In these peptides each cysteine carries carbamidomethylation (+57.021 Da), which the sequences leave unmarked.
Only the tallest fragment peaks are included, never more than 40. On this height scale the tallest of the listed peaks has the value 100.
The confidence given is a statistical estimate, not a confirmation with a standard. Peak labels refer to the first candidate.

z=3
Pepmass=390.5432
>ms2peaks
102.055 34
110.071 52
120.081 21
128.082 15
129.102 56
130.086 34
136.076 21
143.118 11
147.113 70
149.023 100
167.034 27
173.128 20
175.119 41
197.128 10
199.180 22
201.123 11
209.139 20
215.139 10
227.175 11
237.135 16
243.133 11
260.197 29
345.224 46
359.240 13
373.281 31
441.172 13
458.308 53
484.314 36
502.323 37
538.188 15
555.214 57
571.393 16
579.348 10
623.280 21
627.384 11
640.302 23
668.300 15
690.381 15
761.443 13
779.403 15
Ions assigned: y1 at 147.113, y2 at 260.197, y3 at 373.281, y4 at 502.323, b4 at 441.172, b5 at 555.214, b6 at 668.300, y1-H2O at 129.102, y1-NH3 at 130.086, y4-H2O at 484.314, b5-NH3 at 538.188, a6 at 640.302, immonium E at 102.055, immonium H at 110.071
Ranked matches: {"SSHENIELLK": "99%"}
Error: -0.9 ppm
Matched intensity: 46%
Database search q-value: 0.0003
Measured neutral mass: 1168.608 Da

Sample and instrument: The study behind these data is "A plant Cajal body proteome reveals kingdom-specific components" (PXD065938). Taxonomy: Nicotiana benthamiana. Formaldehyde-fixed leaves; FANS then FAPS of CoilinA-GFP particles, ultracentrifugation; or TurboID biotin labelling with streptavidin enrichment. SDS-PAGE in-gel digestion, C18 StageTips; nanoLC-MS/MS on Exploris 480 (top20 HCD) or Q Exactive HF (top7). Recorded for this sample: material: leaf nuclear fractions and isolated Cajal bodies; extract: fluorescence-activated sorted nuclei and particles, crosslink reversed; method: label-free, Orbitrap Exploris 480, top20 HCD; pooled peak list. The proteins underwent trypsin digestion. Processing: isotope clusters collapsed and converted to charge 1; other peaks left as measured.